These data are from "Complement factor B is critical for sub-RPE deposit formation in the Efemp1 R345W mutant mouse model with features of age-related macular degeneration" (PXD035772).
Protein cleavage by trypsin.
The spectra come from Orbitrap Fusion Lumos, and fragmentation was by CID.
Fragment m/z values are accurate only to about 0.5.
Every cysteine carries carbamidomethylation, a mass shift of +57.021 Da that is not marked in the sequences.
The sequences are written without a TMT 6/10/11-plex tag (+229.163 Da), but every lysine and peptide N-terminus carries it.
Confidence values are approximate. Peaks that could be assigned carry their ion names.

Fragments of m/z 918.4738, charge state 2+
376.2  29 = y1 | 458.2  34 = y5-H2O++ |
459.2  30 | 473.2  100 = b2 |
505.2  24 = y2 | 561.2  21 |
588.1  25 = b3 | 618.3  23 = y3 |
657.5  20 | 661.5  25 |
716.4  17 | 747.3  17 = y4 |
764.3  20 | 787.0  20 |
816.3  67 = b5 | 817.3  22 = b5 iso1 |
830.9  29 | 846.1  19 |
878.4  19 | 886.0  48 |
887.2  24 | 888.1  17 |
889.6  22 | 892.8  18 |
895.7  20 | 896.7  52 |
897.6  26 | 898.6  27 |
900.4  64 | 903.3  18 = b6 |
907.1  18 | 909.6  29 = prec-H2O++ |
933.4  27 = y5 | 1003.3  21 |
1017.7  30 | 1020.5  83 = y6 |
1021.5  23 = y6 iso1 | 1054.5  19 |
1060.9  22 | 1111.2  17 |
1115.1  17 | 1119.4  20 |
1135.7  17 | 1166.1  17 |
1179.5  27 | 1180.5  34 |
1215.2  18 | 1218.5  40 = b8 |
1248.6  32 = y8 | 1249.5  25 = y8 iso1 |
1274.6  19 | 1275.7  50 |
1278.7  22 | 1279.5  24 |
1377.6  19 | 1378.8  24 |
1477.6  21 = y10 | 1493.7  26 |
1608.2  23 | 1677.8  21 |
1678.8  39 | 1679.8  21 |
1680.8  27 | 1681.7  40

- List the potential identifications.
  - ENDLDSWELEK (confident, 99%)

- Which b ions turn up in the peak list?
  b2, b3, b5, b6 and b8.

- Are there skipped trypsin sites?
  Count: 0.

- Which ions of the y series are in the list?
  y1, y2, y3, y4, y5, y6, y8 and y10.

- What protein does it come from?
  C2 domain-containing protein 2 (C2cd2, E9Q3C1), residues 576 to 586.